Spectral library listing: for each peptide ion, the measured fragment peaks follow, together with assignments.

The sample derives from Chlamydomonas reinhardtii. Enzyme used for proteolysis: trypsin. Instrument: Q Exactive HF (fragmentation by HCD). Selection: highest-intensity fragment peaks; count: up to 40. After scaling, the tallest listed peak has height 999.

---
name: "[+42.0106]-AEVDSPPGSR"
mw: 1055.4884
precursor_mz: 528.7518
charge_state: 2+
ms2:
  - mz: 154.123
    intensity: 128
  - mz: 175.119
    intensity: 103
    ann: "y1"
  - mz: 183.112
    intensity: 96
  - mz: 201.123
    intensity: 121
  - mz: 203.065
    intensity: 41
    ann: "internal DS"
  - mz: 211.106
    intensity: 86
  - mz: 212.973
    intensity: 157
  - mz: 215.102
    intensity: 50
    ann: "a2"
  - mz: 217.153
    intensity: 67
  - mz: 228.171
    intensity: 42
  - mz: 230.081
    intensity: 129
  - mz: 243.097
    intensity: 684
    ann: "b2"
  - mz: 257.142
    intensity: 106
    ann: "y5++"
  - mz: 291.652
    intensity: 50
    ann: "y6-H2O++"
  - mz: 300.192
    intensity: 38
  - mz: 301.194
    intensity: 44
  - mz: 312.107
    intensity: 62
  - mz: 314.170
    intensity: 64
    ann: "a3"
  - mz: 319.171
    intensity: 49
    ann: "y3"
  - mz: 326.133
    intensity: 99
    ann: "internal EVD-H2O"
  - mz: 342.165
    intensity: 80
    ann: "b3"
  - mz: 344.144
    intensity: 55
    ann: "internal EVD"
  - mz: 356.190
    intensity: 44
  - mz: 364.187
    intensity: 48
  - mz: 365.192
    intensity: 55
  - mz: 399.195
    intensity: 44
    ann: "y4-NH3"
  - mz: 416.224
    intensity: 249
    ann: "y4"
  - mz: 453.243
    intensity: 61
  - mz: 464.258
    intensity: 137
  - mz: 495.267
    intensity: 44
    ann: "y5-H2O"
  - mz: 496.251
    intensity: 129
    ann: "y5-NH3"
  - mz: 513.277
    intensity: 626
    ann: "y5"
  - mz: 570.297
    intensity: 38
  - mz: 582.295
    intensity: 54
    ann: "y6-H2O"
  - mz: 583.284
    intensity: 42
    ann: "y6-NH3"
  - mz: 600.309
    intensity: 999
    ann: "y6"
  - mz: 697.326
    intensity: 173
    ann: "y7-H2O"
  - mz: 698.320
    intensity: 76
  - mz: 715.335
    intensity: 799
    ann: "y7"
  - mz: 814.403
    intensity: 206
    ann: "y8"
Estimated confidence: 99%

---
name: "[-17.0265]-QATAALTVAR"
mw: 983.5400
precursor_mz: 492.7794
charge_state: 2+
ms2:
  - mz: 145.097
    intensity: 98
    ann: "internal AT-CO"
  - mz: 154.123
    intensity: 135
  - mz: 155.081
    intensity: 63
    ann: "a2"
  - mz: 157.085
    intensity: 59
  - mz: 158.092
    intensity: 51
    ann: "y1-NH3"
  - mz: 158.136
    intensity: 106
  - mz: 173.093
    intensity: 84
    ann: "internal AT"
  - mz: 175.096
    intensity: 175
  - mz: 175.119
    intensity: 353
    ann: "y1"
  - mz: 177.112
    intensity: 92
  - mz: 183.076
    intensity: 76
    ann: "b2"
  - mz: 209.092
    intensity: 71
  - mz: 212.252
    intensity: 139
  - mz: 212.278
    intensity: 51
  - mz: 215.121
    intensity: 59
  - mz: 229.130
    intensity: 119
    ann: "y2-NH3"
  - mz: 246.156
    intensity: 162
    ann: "y2"
  - mz: 256.129
    intensity: 68
    ann: "a3"
  - mz: 266.113
    intensity: 241
    ann: "b3-H2O"
  - mz: 284.124
    intensity: 385
    ann: "b3"
  - mz: 309.156
    intensity: 247
  - mz: 315.202
    intensity: 72
  - mz: 327.166
    intensity: 189
    ann: "a4"
  - mz: 337.150
    intensity: 387
    ann: "b4-H2O"
  - mz: 345.224
    intensity: 190
    ann: "y3"
  - mz: 355.161
    intensity: 718
    ann: "b4"
  - mz: 373.510
    intensity: 60
  - mz: 375.197
    intensity: 77
  - mz: 426.200
    intensity: 201
    ann: "b5"
  - mz: 431.205
    intensity: 75
  - mz: 446.272
    intensity: 787
    ann: "y4"
  - mz: 461.220
    intensity: 65
  - mz: 474.268
    intensity: 88
  - mz: 541.347
    intensity: 68
    ann: "y5-H2O"
  - mz: 559.356
    intensity: 999
    ann: "y5"
  - mz: 612.375
    intensity: 50
  - mz: 630.393
    intensity: 788
    ann: "y6"
  - mz: 681.425
    intensity: 50
  - mz: 701.431
    intensity: 213
    ann: "y7"
  - mz: 729.422
    intensity: 56
Estimated confidence: 99%

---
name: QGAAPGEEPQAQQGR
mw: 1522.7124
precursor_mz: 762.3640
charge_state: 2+
ms2:
  - mz: 155.081
    intensity: 79
    ann: "internal PG"
  - mz: 175.118
    intensity: 24
    ann: "y1"
  - mz: 187.071
    intensity: 21
    ann: "internal GE"
  - mz: 232.139
    intensity: 72
    ann: "y2"
  - mz: 240.096
    intensity: 32
    ann: "b3-NH3"
  - mz: 256.129
    intensity: 55
  - mz: 259.091
    intensity: 32
    ann: "internal EE"
  - mz: 283.139
    intensity: 86
  - mz: 284.123
    intensity: 323
    ann: "internal PGE"
  - mz: 311.134
    intensity: 73
    ann: "b4-NH3"
  - mz: 316.113
    intensity: 32
    ann: "internal GEE"
  - mz: 360.199
    intensity: 89
    ann: "y3"
  - mz: 385.171
    intensity: 55
  - mz: 392.705
    intensity: 70
    ann: "y7++"
  - mz: 395.154
    intensity: 28
  - mz: 408.183
    intensity: 31
    ann: "b5-NH3"
  - mz: 413.165
    intensity: 497
    ann: "internal PGEE"
  - mz: 425.210
    intensity: 21
    ann: "b5"
  - mz: 465.208
    intensity: 29
    ann: "b6-NH3"
  - mz: 488.257
    intensity: 84
    ann: "y4"
  - mz: 559.294
    intensity: 101
    ann: "y5"
  - mz: 589.780
    intensity: 103
    ann: "y11-H2O++"
  - mz: 598.785
    intensity: 753
    ann: "y11++"
  - mz: 598.902
    intensity: 18
  - mz: 634.300
    intensity: 45
    ann: "y12++"
  - mz: 638.271
    intensity: 20
    ann: "internal PGEEPQ"
  - mz: 687.349
    intensity: 31
    ann: "y6"
  - mz: 709.305
    intensity: 26
  - mz: 744.828
    intensity: 18
  - mz: 745.344
    intensity: 53
  - mz: 767.376
    intensity: 45
    ann: "y7-NH3"
  - mz: 784.404
    intensity: 999
    ann: "y7"
  - mz: 837.369
    intensity: 26
    ann: "b9"
  - mz: 873.384
    intensity: 20
  - mz: 895.430
    intensity: 25
    ann: "y8-H2O"
  - mz: 913.446
    intensity: 280
    ann: "y8"
  - mz: 965.434
    intensity: 22
    ann: "b10"
  - mz: 1042.486
    intensity: 88
    ann: "y9"
  - mz: 1099.510
    intensity: 177
    ann: "y10"
  - mz: 1196.563
    intensity: 277
    ann: "y11"
Estimated confidence: 99%

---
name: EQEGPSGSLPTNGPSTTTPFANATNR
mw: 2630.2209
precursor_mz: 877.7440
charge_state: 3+
ms2:
  - mz: 175.119
    intensity: 94
    ann: "y1"
  - mz: 185.092
    intensity: 41
    ann: "internal PS"
  - mz: 213.034
    intensity: 74
  - mz: 213.060
    intensity: 59
  - mz: 213.080
    intensity: 39
  - mz: 240.098
    intensity: 98
    ann: "b2-H2O"
  - mz: 245.127
    intensity: 36
    ann: "internal PF"
  - mz: 258.109
    intensity: 49
    ann: "b2"
  - mz: 443.227
    intensity: 47
  - mz: 445.728
    intensity: 134
    ann: "y8++"
  - mz: 461.247
    intensity: 38
    ann: "y4"
  - mz: 551.178
    intensity: 38
  - mz: 575.291
    intensity: 103
    ann: "y5"
  - mz: 610.261
    intensity: 49
  - mz: 620.266
    intensity: 38
  - mz: 646.330
    intensity: 101
    ann: "y6"
  - mz: 720.328
    intensity: 33
  - mz: 721.321
    intensity: 52
  - mz: 736.290
    intensity: 33
  - mz: 738.338
    intensity: 37
  - mz: 793.395
    intensity: 92
    ann: "y7"
  - mz: 822.371
    intensity: 34
  - mz: 839.389
    intensity: 39
  - mz: 845.387
    intensity: 40
  - mz: 849.373
    intensity: 52
  - mz: 855.904
    intensity: 67
  - mz: 859.419
    intensity: 98
  - mz: 865.418
    intensity: 37
    ann: "y17-NH3++"
  - mz: 867.385
    intensity: 60
    ann: "b9-H2O"
  - mz: 873.432
    intensity: 34
    ann: "y8-NH3"
  - mz: 873.916
    intensity: 81
    ann: "y17++"
  - mz: 885.388
    intensity: 97
    ann: "b9"
  - mz: 890.445
    intensity: 999
    ann: "y8"
  - mz: 991.492
    intensity: 210
    ann: "y9"
  - mz: 1092.543
    intensity: 147
    ann: "y10"
  - mz: 1093.533
    intensity: 86
  - mz: 1193.578
    intensity: 90
    ann: "y11"
  - mz: 1280.618
    intensity: 43
    ann: "y12"
  - mz: 1377.677
    intensity: 75
    ann: "y13"
  - mz: 1434.694
    intensity: 52
    ann: "y14"
Estimated confidence: 99%

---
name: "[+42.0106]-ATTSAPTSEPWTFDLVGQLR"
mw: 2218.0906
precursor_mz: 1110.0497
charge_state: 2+
ms2:
  - mz: 154.122
    intensity: 97
  - mz: 158.136
    intensity: 197
  - mz: 175.119
    intensity: 98
    ann: "y1"
  - mz: 199.107
    intensity: 54
    ann: "internal PT"
  - mz: 215.102
    intensity: 91
    ann: "b2"
  - mz: 217.081
    intensity: 58
    ann: "internal SE"
  - mz: 235.090
    intensity: 47
  - mz: 254.113
    intensity: 48
  - mz: 280.129
    intensity: 47
  - mz: 288.203
    intensity: 49
    ann: "y2"
  - mz: 298.139
    intensity: 194
    ann: "b3-H2O"
  - mz: 316.149
    intensity: 73
    ann: "b3"
  - mz: 367.160
    intensity: 466
  - mz: 385.170
    intensity: 272
    ann: "b4-H2O"
  - mz: 397.170
    intensity: 130
  - mz: 415.180
    intensity: 122
    ann: "internal PTSE"
  - mz: 438.196
    intensity: 61
  - mz: 456.207
    intensity: 250
    ann: "b5-H2O"
  - mz: 473.282
    intensity: 206
    ann: "y4"
  - mz: 572.349
    intensity: 51
    ann: "y5"
  - mz: 685.435
    intensity: 193
    ann: "y6"
  - mz: 800.463
    intensity: 93
    ann: "y7"
  - mz: 818.374
    intensity: 49
  - mz: 873.444
    intensity: 64
    ann: "y15++"
  - mz: 947.530
    intensity: 102
    ann: "y8"
  - mz: 973.533
    intensity: 79
  - mz: 1048.576
    intensity: 114
    ann: "y9"
  - mz: 1086.626
    intensity: 59
  - mz: 1157.647
    intensity: 54
  - mz: 1234.642
    intensity: 54
    ann: "y10"
  - mz: 1258.697
    intensity: 51
  - mz: 1331.708
    intensity: 999
    ann: "y11"
  - mz: 1460.757
    intensity: 109
    ann: "y12"
  - mz: 1547.783
    intensity: 110
    ann: "y13"
  - mz: 1648.826
    intensity: 50
    ann: "y14"
  - mz: 1727.877
    intensity: 69
    ann: "y15-H2O"
  - mz: 1728.858
    intensity: 64
    ann: "y15-NH3"
  - mz: 1745.885
    intensity: 775
    ann: "y15"
  - mz: 1816.942
    intensity: 61
  - mz: 1817.908
    intensity: 47
Estimated confidence: 99%